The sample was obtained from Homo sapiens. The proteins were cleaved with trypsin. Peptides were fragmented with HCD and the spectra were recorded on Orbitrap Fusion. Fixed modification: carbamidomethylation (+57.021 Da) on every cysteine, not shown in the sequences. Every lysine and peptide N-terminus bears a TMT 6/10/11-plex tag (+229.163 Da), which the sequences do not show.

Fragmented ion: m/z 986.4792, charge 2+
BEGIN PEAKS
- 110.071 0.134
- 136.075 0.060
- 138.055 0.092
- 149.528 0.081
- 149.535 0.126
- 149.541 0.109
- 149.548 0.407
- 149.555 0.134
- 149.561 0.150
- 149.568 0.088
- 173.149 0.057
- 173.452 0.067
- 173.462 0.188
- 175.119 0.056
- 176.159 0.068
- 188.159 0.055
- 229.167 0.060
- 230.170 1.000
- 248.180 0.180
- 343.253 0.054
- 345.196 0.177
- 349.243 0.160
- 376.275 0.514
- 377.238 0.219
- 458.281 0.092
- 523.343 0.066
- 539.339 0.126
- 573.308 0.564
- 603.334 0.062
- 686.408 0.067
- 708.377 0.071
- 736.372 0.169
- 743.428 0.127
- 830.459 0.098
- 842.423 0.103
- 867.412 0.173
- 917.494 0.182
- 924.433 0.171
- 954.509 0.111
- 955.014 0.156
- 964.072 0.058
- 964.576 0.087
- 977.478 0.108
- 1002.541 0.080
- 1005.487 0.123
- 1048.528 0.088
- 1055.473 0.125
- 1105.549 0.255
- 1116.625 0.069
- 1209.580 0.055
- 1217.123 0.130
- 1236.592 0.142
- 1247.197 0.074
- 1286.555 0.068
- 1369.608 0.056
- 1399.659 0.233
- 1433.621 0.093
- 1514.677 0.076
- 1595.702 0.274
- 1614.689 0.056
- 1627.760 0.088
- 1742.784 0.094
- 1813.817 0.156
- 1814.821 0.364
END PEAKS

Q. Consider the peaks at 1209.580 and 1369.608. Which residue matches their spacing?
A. That is a gap of 160.028, so it matches cysteine (C) with carbamidomethylation (residue mass 160.031).

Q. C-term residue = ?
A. K, lysine.

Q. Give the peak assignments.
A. tag ion = 230.170, y1 = 376.275, y11 = 1595.702, b1 = 377.238, a1 = 349.243, y6 = 1005.487, y5 = 842.423, b3 = 603.334, immonium Y = 136.075, y9 = 1369.608, y8 = 1209.580

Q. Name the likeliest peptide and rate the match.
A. FPECGFYGMYDK
Reliability: 0.95

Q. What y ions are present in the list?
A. y1, y5, y6, y8, y9 and y11.

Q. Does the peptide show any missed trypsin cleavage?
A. Missed sites: 0.